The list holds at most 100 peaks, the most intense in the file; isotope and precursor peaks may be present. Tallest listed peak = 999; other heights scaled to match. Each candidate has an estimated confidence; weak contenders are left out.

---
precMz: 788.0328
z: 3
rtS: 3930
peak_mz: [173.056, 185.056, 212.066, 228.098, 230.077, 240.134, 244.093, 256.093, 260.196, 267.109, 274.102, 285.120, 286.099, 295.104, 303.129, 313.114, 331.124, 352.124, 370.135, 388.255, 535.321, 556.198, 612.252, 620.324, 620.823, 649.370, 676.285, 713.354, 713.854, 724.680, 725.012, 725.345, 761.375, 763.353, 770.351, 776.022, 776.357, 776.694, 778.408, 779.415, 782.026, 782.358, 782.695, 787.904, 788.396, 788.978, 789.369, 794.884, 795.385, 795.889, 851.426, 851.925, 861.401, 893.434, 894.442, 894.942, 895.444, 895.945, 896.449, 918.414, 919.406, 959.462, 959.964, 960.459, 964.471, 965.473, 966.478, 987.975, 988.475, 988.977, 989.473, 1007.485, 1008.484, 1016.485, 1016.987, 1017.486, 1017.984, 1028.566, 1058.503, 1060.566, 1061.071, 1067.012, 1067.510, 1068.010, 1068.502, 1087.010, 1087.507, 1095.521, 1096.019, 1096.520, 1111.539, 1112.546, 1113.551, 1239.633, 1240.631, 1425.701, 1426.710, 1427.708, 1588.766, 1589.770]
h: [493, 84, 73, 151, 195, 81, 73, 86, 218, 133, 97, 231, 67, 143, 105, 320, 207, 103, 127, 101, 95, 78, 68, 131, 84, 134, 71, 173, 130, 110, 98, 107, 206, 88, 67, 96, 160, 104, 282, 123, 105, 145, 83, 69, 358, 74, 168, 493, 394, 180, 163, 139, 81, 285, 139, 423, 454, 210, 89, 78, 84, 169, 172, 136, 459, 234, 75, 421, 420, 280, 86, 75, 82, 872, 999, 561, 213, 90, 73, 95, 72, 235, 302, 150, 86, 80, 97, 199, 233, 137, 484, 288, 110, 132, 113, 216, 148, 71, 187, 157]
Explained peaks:
- y_2 +LK, 260.196
- y_3 +Q, 388.255
- y_4 +F, 535.321
- y_5 +N, 649.370
- y_6 +E, 778.408
- y_7 +D, 893.434
- y_8 +A, 964.471
- y_9 +F, 1111.539
- y_10 +K, 1239.633
- y_10 2+, 620.324
- y_12 +GE, 1425.701
- y_12 2+, 713.354
- y_13 +Y, 1588.766
- y_13 2+, 794.884
- y_14 2+ +I, 851.426
- y_15 2+ +S, 894.942
- y_16 2+ +E, 959.462
- y_17 2+ +G, 987.975
- y_18 2+ +G, 1016.485
- y_19 2+ +T, 1067.012
- y_20 2+ +G, 1095.521
- b_2 +GN[+0.9840], 173.056
- b_3 +G, 230.077
- b_4 +T, 331.124
- y_6-NH3, 761.375
- y_18-H2O 2+, 1007.485
- y_19-NH3 2+, 1058.503
- b_3-H2O, 212.066
- b_4-H2O, 313.114
- b_5-H2O, 370.135
- b_7-H2O, 556.198
- a_4, 303.129
- parent-H2O 3+, 782.026
- int. EN, 244.093
- int. N[+0.9840]GT-H2O, 256.093
- int. N[+0.9840]GT, 274.102
- y_10 2+ isotope, 620.823
- y_12 2+ isotope, 713.854
- y_6 isotope, 779.415
- parent-H2O 3+ isotope, 782.358
- parent-H2O 3+ 2nd isotope, 782.695
- y_13 2+ isotope, 795.385
- y_13 2+ 2nd isotope, 795.889
- y_14 2+ isotope, 851.925
- y_7 isotope, 894.442
- y_15 2+ isotope, 895.444
- y_15 2+ 2nd isotope, 895.945
- y_15 2+ 3rd isotope, 896.449
- y_16 2+ isotope, 959.964
- y_16 2+ 2nd isotope, 960.459
- y_8 isotope, 965.473
- y_8 2nd isotope, 966.478
- y_17 2+ isotope, 988.475
- y_17 2+ 2nd isotope, 988.977
- y_17 2+ 3rd isotope, 989.473
- y_18 2+ isotope, 1016.987
- y_18 2+ 2nd isotope, 1017.486
- y_18 2+ 3rd isotope, 1017.984
- y_19 2+ isotope, 1067.510
- y_19 2+ 2nd isotope, 1068.010
- y_20 2+ isotope, 1096.019
- y_20 2+ 2nd isotope, 1096.520
- y_9 isotope, 1112.546
- y_9 2nd isotope, 1113.551
- y_10 isotope, 1240.631
- y_12 isotope, 1426.710
- y_12 2nd isotope, 1427.708
- y_13 isotope, 1589.770
Candidates:
1. GN[+0.9840]GTGGESIYGEKFADENFQLK [95%]
Formula: C103H152N26O38; Calculated mass: 2361.0761 Da; Precursor error: +0.2 ppm; Matched intensity: 81%; Taxon: Ectocarpus siliculosus; Residues whose order the peaks leave open: G1-N2, G11-E12, L21-K22

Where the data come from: The sample originates from Ectocarpus siliculosus. Peptides were generated by digestion with trypsin. Mass spectrometer: Q Exactive HF-X. Fragmentation method: HCD.